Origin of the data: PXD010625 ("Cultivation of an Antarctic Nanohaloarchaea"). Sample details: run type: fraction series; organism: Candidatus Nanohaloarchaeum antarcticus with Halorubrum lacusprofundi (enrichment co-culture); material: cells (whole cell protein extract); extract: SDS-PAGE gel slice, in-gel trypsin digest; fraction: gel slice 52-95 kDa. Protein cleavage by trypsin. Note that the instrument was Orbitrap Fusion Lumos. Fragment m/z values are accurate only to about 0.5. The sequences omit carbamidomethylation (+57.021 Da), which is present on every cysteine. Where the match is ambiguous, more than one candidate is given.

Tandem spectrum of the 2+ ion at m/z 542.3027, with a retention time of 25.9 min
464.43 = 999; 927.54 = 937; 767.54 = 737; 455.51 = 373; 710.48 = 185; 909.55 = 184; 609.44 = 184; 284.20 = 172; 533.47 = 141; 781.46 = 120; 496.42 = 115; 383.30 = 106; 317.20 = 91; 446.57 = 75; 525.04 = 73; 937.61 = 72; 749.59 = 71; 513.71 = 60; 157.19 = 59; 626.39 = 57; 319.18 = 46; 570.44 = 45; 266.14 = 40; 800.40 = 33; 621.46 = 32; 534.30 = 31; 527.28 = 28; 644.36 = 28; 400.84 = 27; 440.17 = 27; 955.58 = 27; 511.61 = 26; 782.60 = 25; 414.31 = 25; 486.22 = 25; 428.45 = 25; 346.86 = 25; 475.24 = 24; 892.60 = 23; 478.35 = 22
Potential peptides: {"GVCGTILVHK": "almost certain"}
Elemental formula: C47H82N14O13S; Calculated monoisotopic mass: 1082.5907 Da; Matched intensity: 85%; Bonds covered: 8 of 9; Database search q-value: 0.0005; Residues whose order the peaks leave open: G1-V2
Identified fragments:
- 464.43: y8++
- 927.54: y8
- 767.54: y7
- 455.51: y8-H2O++
- 710.48: y6
- 909.55: y8-H2O or a9
- 609.44: y5
- 284.20: y2
- 533.47: p-H2O++
- 496.42: y4
- 383.30: y3
- 317.20: b3
- 937.61: b9
- 749.59: y7-H2O
- 157.19: b2
- 570.44: b6-H2O
- 266.14: y2-H2O
- 800.40: b8
- 475.24: b5
- 478.35: y4-H2O